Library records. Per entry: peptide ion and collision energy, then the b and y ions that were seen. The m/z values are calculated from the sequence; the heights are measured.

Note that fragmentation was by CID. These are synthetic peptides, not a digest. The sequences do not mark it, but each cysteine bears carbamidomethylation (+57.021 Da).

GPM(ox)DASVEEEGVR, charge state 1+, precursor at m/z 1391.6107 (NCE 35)
(460.2514; 5) <y4>
(589.2940; 12) <y5>
(817.4050; 4) <y7>
(904.4371; 3) <y8>
(975.4742; 100) <y9>
(1090.5011; 16) <y10>
(1118.4307; 1) <b11>
(1217.4990; 2) <b12>
(1237.5365; 8) <y11>

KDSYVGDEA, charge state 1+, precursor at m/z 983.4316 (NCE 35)
(490.2144; 10) <y5>
(494.2245; 7) <b4>
(593.2930; 29) <b5>
(650.3144; 8) <b6>
(653.2777; 9) <y6>
(740.3098; 10) <y7>
(765.3414; 100) <b7>
(855.3367; 2) <y8>
(894.3840; 59) <b8>

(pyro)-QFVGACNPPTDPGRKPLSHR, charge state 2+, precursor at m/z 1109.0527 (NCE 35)
(358.1761; 1) <b3>
(415.1976; 3) <b4>
(486.2347; 3) <b5>
(609.3467; 3) <y5>
(729.4022; 4) <y13²⁺>
(737.4417; 3) <y6>
(760.3083; 1) <b7>
(857.3610; 2) <b8>
(1047.6171; 100) <y9>
(1608.7588; 1) <b15>

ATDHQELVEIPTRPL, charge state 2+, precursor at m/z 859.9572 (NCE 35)
(385.2558; 1) <y3>
(425.1779; 3) <b4>
(447.7194; 2) <b8²⁺>
(486.3035; 2) <y4>
(553.2365; 7) <b5>
(583.3562; 100) <y5>
(682.2791; 10) <b6>
(696.4403; 31) <y6>
(716.4014; 17) <y12²⁺>
(745.8835; 20) <b13²⁺>
(773.9149; 4) <y13²⁺>
(794.4099; 1) <b14²⁺>
(795.3632; 16) <b7>
(824.4387; 2) <y14²⁺>
(825.4828; 32) <y7>
(894.4316; 22) <b8>
(924.5513; 22) <y8>
(1023.4742; 31) <b9>
(1037.6354; 17) <y9>
(1136.5582; 64) <b10>
(1166.6780; 18) <y10>
(1294.7366; 10) <y11>
(1490.7598; 1) <b13>

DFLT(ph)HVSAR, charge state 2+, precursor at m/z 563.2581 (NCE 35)
(175.1190; 4) <y1>
(246.1561; 4) <y2>
(263.1026; 14) <b2>
(285.1613; 4) <y5²⁺>
(333.1881; 28) <y3>
(375.6684; 3) <y6²⁺>
(376.1867; 4) <b3>
(397.1677; 1) <b6²⁺>
(432.2565; 29) <y4>
(505.7446; 100) <y8²⁺>
(569.3154; 15) <y5>
(694.2596; 4) <b5>
(750.3294; 8) <y6>
(793.3280; 13) <b6>
(863.4135; 4) <y7>
(880.3600; 2) <b7>
(951.3972; 3) <b8>

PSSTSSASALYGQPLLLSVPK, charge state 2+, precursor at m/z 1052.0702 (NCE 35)
(343.2340; 3) <y3>
(373.1718; 1) <b4>
(430.2660; 14) <y4>
(460.2038; 2) <b5>
(526.3292; 1) <y10²⁺>
(543.3501; 16) <y5>
(547.2358; 9) <b6>
(607.8608; 3) <y11²⁺>
(618.2729; 6) <b7>
(656.4341; 9) <y6>
(664.4028; 1) <y12²⁺>
(705.3050; 6) <b8>
(769.5182; 2) <y7>
(776.3421; 11) <b9>
(822.4720; 1) <y16²⁺>
(865.9880; 2) <y17²⁺>
(866.5710; 86) <y8>
(889.4261; 31) <b10>
(916.5118; 4) <y18²⁺>
(960.0278; 4) <y19²⁺>
(994.6295; 26) <y9>
(1003.5439; 3) <y20²⁺>
(1109.5110; 8) <b12>
(1214.7144; 100) <y11>
(1237.5696; 39) <b13>
(1327.7983; 52) <y12>
(1398.8356; 25) <y13>
(1447.7063; 5) <b15>
(1485.8676; 31) <y14>
(1556.9047; 8) <y15>
(1560.7904; 13) <b16>
(1643.9366; 6) <y16>
(1673.8745; 13) <b17>
(1730.9688; 2) <y17>
(1760.9065; 6) <b18>
(1859.9750; 17) <b19>

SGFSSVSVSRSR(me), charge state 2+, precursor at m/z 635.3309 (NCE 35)
(189.1346; 23) <y1>
(276.1666; 40) <y2>
(292.1292; 41) <b3>
(353.2037; 24) <y6²⁺>
(379.1612; 35) <b4>
(402.7379; 36) <y7²⁺>
(432.2677; 27) <y3>
(446.2540; 46) <y8²⁺>
(466.1932; 24) <b5>
(489.7700; 55) <y9²⁺>
(497.7513; 6) <b10²⁺>
(519.2997; 51) <y4>
(541.2673; 19) <b11²⁺>
(563.3042; 60) <y10²⁺>
(565.2617; 22) <b6>
(591.8149; 51) <y11²⁺>
(618.3682; 87) <y5>
(652.2937; 11) <b7>
(705.4002; 100) <y6>
(751.3621; 6) <b8>
(804.4686; 25) <y7>
(838.3941; 3) <b9>
(891.5007; 17) <y8>
(978.5327; 13) <y9>
(994.4952; 56) <b10>
(1081.5272; 78) <b11>

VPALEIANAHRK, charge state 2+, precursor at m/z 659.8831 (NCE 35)
(197.1284; 6) <b2>
(268.1656; 6) <b3>
(303.2139; 6) <y2>
(381.2496; 14) <b4>
(405.2407; 3) <y7²⁺>
(440.2728; 13) <y3>
(469.7620; 7) <y8²⁺>
(508.7798; 3) <b10²⁺>
(510.2922; 25) <b5>
(511.3099; 20) <y4>
(526.3040; 42) <y9²⁺>
(561.8226; 28) <y10²⁺>
(586.8304; 76) <b11²⁺>
(610.3489; 100) <y11²⁺>
(623.3763; 21) <b6>
(625.3528; 37) <y5>
(694.4134; 6) <b7>
(696.3900; 49) <y6>
(808.4564; 6) <b8>
(809.4741; 39) <y7>
(879.4935; 3) <b9>
(938.5167; 37) <y8>
(1016.5524; 14) <b10>
(1051.6007; 10) <y9>
(1122.6378; 14) <y10>
(1172.6534; 6) <b11>

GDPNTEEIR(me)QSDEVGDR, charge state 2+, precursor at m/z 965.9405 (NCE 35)
(446.2358; 1) <y4>
(575.2784; 6) <y5>
(594.8020; 1) <y10²⁺>
(659.3233; 1) <y11²⁺>
(879.9163; 100) <y15²⁺>
(1356.6027; 6) <b12>
(1584.7136; 3) <b14>
(1756.7621; 2) <b16>

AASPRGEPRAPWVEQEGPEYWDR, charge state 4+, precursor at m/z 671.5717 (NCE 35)
(384.6692; 8) <y5²⁺>
(433.1956; 38) <y6²⁺>
(459.2458; 4) <b13³⁺>
(461.7063; 21) <y7²⁺>
(476.2252; 12) <y3>
(502.2600; 12) <b14³⁺>
(526.2276; 21) <y8²⁺>
(544.9462; 21) <b15³⁺>
(545.7913; 17) <b11²⁺>
(587.9604; 33) <b16³⁺>
(590.2569; 17) <y9²⁺>
(606.9676; 46) <b17³⁺>
(639.2885; 42) <y4>
(639.9675; 17) <y15³⁺>
(682.3327; 8) <b19³⁺>
(688.3651; 75) <b13²⁺>
(734.3397; 8) <y18³⁺>
(736.6871; 17) <b20³⁺>
(752.8864; 46) <b14²⁺>
(768.3311; 25) <y5>
(797.3521; 4) <y12²⁺>
(798.7136; 8) <b21³⁺>
(816.9157; 75) <b15²⁺>
(837.0559; 8) <b22³⁺>
(845.8784; 100) <y13²⁺>
(865.3839; 29) <y6>
(881.3970; 38) <y14²⁺>
(909.9478; 46) <b17²⁺>
(922.4854; 21) <b9>
(958.4741; 33) <b18²⁺>
(959.4476; 17) <y15²⁺>
(1022.9954; 8) <b19²⁺>
(1051.4480; 12) <y8>

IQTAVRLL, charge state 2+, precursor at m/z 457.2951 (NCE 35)
(132.1019; 1) <y1>
(242.1499; 43) <b2>
(245.1860; 3) <y2>
(335.2057; 3) <b6²⁺>
(343.1976; 9) <b3>
(391.7478; 35) <b7²⁺>
(400.7531; 7) <y7²⁺>
(401.2871; 10) <y3>
(414.2347; 4) <b4>
(500.3555; 10) <y4>
(513.3031; 2) <b5>
(571.3926; 16) <y5>
(669.4042; 4) <b6>
(672.4403; 100) <y6>
(782.4883; 4) <b7>
(800.4988; 2) <y7>

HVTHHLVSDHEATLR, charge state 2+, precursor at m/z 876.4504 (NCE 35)
(288.2030; 1) <y2>
(338.1823; 2) <b3>
(389.2507; 2) <y3>
(460.2878; 12) <y4>
(475.2412; 6) <b4>
(570.8040; 2) <y10²⁺>
(589.3304; 5) <y5>
(612.3001; 14) <b5>
(639.3335; 22) <y11²⁺>
(682.3287; 3) <b12²⁺>
(707.8629; 13) <y12²⁺>
(725.3842; 25) <b6>
(726.3893; 100) <y6>
(732.8525; 4) <b13²⁺>
(758.3868; 85) <y13²⁺>
(789.3946; 3) <b14²⁺>
(807.9210; 22) <y14²⁺>
(824.4526; 25) <b7>
(841.4163; 9) <y7>
(911.4846; 4) <b8>
(928.4483; 49) <y8>
(1026.5116; 57) <b9>
(1027.5167; 79) <y9>
(1140.6007; 50) <y10>
(1163.5704; 5) <b10>
(1277.6597; 49) <y11>
(1292.6130; 11) <b11>
(1363.6501; 2) <b12>
(1414.7186; 16) <y12>
(1515.7662; 17) <y13>
(1577.7819; 4) <b14>